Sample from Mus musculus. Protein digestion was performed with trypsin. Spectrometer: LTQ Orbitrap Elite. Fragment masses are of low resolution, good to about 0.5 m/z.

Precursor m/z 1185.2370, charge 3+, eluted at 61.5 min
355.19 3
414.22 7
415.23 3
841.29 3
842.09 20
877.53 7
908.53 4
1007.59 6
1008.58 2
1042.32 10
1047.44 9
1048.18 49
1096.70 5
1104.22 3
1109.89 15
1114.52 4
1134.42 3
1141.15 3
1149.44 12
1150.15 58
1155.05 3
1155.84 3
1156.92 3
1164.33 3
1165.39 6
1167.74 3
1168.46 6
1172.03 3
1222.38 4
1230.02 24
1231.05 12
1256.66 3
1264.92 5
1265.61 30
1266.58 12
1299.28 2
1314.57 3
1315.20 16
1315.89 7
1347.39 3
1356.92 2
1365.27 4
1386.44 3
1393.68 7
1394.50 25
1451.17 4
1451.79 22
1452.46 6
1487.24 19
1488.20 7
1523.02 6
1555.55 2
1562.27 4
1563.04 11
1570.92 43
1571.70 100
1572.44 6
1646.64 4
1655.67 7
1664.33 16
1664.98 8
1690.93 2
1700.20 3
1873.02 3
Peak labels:
1149.44	y20++
1230.02	y21++ +C(cam)
1265.61	y22++ +A
1314.57	y23++ +V
1365.27	y24++ +T
1393.68	y25++ +G
1451.17	y26++ +D
1570.92	y29++ +PAA
1047.44	y29+++
1109.89	y31+++ +GE
414.22	b4
1096.70	b12
1664.98	y15-NH3
908.53	b10-H2O
1007.59	b11-H2O
1008.58	b11-H2O iso1
Shortlist:
1) (cam)-VAGEPAADGTVAC(cam)PC(cam)C(cam)QAPTRPQALSTNLQLSR | 0.30
2) VAGE(cam)PAADGTVAC(cam)PC(cam)C(cam)QAPTRPQALSTNLQLSR | 0.10
Positional isomers that this scan does not fully resolve.
Precursor neutral mass: 3552.689 Da